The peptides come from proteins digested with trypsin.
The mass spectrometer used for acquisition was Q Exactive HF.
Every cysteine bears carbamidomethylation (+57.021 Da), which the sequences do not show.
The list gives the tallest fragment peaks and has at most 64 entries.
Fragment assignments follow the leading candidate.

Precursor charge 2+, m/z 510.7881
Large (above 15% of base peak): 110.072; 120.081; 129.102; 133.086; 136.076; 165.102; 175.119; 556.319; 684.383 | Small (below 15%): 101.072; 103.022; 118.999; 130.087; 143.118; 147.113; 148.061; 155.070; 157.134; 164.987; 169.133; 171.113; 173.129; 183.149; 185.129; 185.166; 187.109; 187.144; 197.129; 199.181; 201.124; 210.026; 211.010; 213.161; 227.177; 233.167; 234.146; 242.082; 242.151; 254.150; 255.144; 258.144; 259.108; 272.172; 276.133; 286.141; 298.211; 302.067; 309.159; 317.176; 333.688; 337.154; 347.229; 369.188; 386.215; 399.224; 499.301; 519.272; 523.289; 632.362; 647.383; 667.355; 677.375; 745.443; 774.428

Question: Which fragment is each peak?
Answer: 147.11 [y1], 234.15 [y2], 347.23 [y3], 519.27 [y5], 632.36 [y6], 745.44 [y7], 276.13 [b2], 129.10 [y1-H2O], 130.09 [y1-NH3], 259.11 [b2-NH3], 286.14 [LGD internal], 399.22 [LLGD internal], 101.07 [imm. Q], 120.08 [imm. F]

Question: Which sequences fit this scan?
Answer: FQLLGDISK, 99%

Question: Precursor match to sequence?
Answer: Calc. m/z 510.7898, error -3.4 ppm.

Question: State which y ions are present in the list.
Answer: y1, y2, y3, y5, y6 and y7.

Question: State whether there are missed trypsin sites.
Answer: Missed cleavages: none.